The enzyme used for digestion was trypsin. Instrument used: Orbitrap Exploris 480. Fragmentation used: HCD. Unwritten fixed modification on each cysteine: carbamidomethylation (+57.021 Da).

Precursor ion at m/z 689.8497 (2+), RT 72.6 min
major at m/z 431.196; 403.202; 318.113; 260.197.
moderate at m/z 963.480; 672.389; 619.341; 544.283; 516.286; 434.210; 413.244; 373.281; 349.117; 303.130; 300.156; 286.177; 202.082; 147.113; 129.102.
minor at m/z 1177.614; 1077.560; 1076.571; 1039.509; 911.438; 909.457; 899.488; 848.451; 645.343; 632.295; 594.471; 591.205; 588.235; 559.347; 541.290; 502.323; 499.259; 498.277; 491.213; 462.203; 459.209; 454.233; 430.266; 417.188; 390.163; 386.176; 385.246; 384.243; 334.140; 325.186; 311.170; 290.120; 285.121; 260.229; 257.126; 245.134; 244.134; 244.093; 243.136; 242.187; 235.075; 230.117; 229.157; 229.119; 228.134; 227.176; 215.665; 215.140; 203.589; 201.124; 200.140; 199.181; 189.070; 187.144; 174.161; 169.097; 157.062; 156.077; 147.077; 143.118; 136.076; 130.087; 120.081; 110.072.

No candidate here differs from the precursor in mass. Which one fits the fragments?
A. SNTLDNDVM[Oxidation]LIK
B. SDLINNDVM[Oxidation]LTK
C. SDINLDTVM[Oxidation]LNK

A; SNTLDNDVM[Oxidation]LIK.

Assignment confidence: 0.99
Peak labels: y2 (260.197), y1 (147.113), y3 (373.281), y8 (963.480), b2 (202.082), y1-H2O (129.102), b3 (303.130), b3-H2O (285.121), y8-CH4SO (899.488), y9 (1076.571), y7 (848.451), y1-NH3 (130.087), y2-H2O (242.187), y10 (1177.614)